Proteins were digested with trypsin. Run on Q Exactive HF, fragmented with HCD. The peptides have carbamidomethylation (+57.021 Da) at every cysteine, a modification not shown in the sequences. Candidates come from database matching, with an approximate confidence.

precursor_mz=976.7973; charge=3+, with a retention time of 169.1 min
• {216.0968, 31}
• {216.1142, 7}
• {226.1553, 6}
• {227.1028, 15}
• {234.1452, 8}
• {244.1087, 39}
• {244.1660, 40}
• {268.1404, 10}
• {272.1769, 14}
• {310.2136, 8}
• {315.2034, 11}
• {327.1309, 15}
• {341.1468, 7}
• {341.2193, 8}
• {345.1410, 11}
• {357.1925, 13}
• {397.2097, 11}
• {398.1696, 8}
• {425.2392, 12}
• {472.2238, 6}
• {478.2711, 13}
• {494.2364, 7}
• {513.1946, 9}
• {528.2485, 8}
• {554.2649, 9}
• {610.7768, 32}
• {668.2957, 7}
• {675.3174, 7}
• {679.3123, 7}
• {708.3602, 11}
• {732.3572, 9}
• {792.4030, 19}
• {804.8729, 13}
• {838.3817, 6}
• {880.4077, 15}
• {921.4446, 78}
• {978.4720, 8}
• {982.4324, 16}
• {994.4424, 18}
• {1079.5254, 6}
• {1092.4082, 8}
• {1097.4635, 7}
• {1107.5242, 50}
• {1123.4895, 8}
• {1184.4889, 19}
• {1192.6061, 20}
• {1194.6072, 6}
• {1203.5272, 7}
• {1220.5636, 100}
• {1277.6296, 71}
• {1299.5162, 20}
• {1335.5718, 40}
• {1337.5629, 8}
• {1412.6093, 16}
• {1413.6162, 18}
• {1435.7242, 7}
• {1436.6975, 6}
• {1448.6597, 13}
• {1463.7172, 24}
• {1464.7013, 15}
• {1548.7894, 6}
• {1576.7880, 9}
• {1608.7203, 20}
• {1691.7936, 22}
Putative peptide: QRPEQGLEWIGWIDPENGDTEYAPK
ID confidence: 90%
Modified residues: none
Molecular formula: C131H190N34O43
Backbone bonds with an ion: 10 of 24
Measured neutral mass: 2927.370 Da
Peak assignments:
216.1142  GW-CO internal
226.1553  y_2-H2O
227.1028  PE internal
244.1087  GW internal
244.1660  y_2
268.1404  b_2-NH3
315.2034  y_3
341.1468  PEN internal
357.1925  WIG internal
398.1696  PENG internal
472.2238  GWID internal
478.2711  y_4
494.2364  b_4-NH3
513.1946  PENGD internal
554.2649  b_9-NH3^2
610.7768  y_11^2
668.2957  y_12^2
679.3123  b_6-NH3
708.3602  y_6
732.3572  b_12-NH3^2
792.4030  b_7-NH3
880.4077  y_8
921.4446  b_8-NH3
994.4424  y_9
1107.5242  b_9-NH3
1123.4895  y_10
1203.5272  y_11-NH3
1277.6296  b_11-NH3
1335.5718  y_12
1448.6597  y_13
1463.7172  b_12-NH3
1464.7013  prec^2
1576.7880  b_13-NH3